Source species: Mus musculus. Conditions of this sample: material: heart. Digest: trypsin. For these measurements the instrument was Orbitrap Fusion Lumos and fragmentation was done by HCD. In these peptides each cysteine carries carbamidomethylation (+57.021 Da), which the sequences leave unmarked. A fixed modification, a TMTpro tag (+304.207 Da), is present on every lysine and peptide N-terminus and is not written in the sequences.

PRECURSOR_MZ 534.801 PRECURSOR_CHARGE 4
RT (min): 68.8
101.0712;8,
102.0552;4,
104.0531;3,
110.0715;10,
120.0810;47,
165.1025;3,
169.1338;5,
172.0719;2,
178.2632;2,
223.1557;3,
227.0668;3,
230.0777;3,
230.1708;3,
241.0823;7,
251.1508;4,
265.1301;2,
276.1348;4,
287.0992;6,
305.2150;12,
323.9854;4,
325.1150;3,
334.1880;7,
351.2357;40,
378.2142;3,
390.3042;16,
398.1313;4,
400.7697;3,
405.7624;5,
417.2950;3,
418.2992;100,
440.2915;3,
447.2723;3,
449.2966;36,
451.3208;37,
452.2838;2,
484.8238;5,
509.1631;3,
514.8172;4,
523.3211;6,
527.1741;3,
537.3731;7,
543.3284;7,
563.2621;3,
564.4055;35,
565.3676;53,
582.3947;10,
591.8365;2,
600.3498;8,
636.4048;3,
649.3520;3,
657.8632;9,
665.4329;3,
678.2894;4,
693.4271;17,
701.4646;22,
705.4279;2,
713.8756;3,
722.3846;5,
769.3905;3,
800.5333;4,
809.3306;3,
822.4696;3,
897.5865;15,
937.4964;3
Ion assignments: y1 at 451.3208; y2 at 564.4055; y3 at 701.4646; y3++ at 351.2357; y4 at 800.5333; y4++ at 400.7697; y5 at 897.5865; y5++ at 449.2966; y6++ at 514.8172; y7++ at 543.3284; y8++ at 600.3498; y9++ at 657.8632; y10++ at 722.3846; b1 at 418.2992; b2 at 565.3676; b3 at 693.4271; b4 at 822.4696; b5 at 937.4964; y8-NH3++ at 591.8365; y9-NH3++ at 649.3520; y10-NH3++ at 713.8756; a1 at 390.3042; a2 at 537.3731; a3 at 665.4329; internal-NG at 172.0719; internal-HL-CO at 223.1557; internal-DN at 230.0777; internal-HL at 251.1508; internal-FQ at 276.1348; internal-DNG at 287.0992; internal-PVH at 334.1880; internal-PVHL at 447.2723; immonium Q at 101.0712; immonium E at 102.0552; immonium M at 104.0531; immonium H at 110.0715; immonium F at 120.0810; intact tag at 305.2150
Best match: LFQEDNGMPVHLK
Reliability: very high
Runners-up: nothing close
Formula: C84[13C]14H156N20[15N]4O26S; Share of listed intensity explained: 85%; Taxon: Mus musculus; Observed mass: 2135.175 Da; Order taken from the database: none